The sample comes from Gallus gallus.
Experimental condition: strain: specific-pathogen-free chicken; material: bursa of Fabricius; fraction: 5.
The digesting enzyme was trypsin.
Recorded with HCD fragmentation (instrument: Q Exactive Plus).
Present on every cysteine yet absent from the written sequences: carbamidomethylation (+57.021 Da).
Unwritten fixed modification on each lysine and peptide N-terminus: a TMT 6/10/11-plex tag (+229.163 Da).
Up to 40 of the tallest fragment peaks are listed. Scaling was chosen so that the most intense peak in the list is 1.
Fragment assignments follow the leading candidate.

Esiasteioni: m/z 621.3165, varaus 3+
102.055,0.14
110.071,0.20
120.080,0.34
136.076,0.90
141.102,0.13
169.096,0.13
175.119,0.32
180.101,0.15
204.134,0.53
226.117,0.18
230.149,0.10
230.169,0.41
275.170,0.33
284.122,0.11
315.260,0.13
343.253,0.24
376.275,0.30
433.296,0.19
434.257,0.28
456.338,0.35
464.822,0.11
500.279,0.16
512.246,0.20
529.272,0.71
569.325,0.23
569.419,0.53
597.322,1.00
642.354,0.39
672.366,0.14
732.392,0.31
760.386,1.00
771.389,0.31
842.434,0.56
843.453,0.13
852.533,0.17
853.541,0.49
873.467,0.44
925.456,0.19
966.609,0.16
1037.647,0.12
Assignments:
175.119: y1
529.272: y4
642.354: y5
771.389: y6
842.434: y7
434.257: b2
597.322: b3
760.386: b4
873.467: b5
512.246: y4-NH3
569.325: a3
732.392: a4
226.117: int(PQ)
102.055: immonium E
120.080: immonium F
136.076: immonium Y
230.169: cleaved tag
Putative peptide: GFYYLM[+15.9949]AELPQER
Chance of being right: 99%
Runners-up: none
Modified residues: oxidation on M6
Theoretical neutral mass: 1860.9283 Da
Error: -0.3 ppm
Intensity explained: 60%
Cleavages seen: 9 of 12
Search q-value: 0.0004
Neutral mass: 1860.928 Da
Residues whose order the peaks leave open: G1-F2, P10-E12